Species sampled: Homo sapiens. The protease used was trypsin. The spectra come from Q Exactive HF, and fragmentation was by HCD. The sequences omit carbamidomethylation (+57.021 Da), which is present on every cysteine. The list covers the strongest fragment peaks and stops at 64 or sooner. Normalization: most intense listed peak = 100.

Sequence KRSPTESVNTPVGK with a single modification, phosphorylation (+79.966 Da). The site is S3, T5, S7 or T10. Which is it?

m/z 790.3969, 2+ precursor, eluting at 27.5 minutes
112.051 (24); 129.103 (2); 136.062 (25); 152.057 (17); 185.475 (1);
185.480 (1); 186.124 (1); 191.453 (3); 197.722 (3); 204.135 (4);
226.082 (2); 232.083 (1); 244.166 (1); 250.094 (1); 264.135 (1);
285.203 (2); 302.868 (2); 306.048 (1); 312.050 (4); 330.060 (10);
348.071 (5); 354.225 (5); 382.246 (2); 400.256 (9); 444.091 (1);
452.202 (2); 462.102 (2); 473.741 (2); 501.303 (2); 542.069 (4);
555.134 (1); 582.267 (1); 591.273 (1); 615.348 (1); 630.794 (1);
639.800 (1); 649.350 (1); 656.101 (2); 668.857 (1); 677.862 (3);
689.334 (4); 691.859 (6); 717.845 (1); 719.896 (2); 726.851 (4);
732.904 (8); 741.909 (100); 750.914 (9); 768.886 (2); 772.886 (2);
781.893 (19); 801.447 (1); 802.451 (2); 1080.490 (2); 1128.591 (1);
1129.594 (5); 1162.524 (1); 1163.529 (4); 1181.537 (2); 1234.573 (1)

b(3) at 452.202 and y(11) at 1128.591: consistent with S3, not with T5. Agreement with b(3) at 452.202, y(8) at 801.447 and y(11) at 1128.591 is found for S3 but not for S7. A fit to b(3) at 452.202, y(5) at 501.303 and y(8) at 801.447 is obtained with S3 and not with T10. The site is S3: KRS(+79.97)PTESVNTPVGK.

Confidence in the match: 0.99
Fragment matches:
y(2)	204.135
y(4)	400.256
y(5)	501.303
y(6)	615.348
y(8)	801.447
y(11)	1128.591
b(2)	285.203
b(3)	452.202
y(1)-H2O	129.103
y(2)-H2O	186.124
y(4)-H2O	382.246
b(3)-H3PO4	354.225
b(10)-H2O	1162.524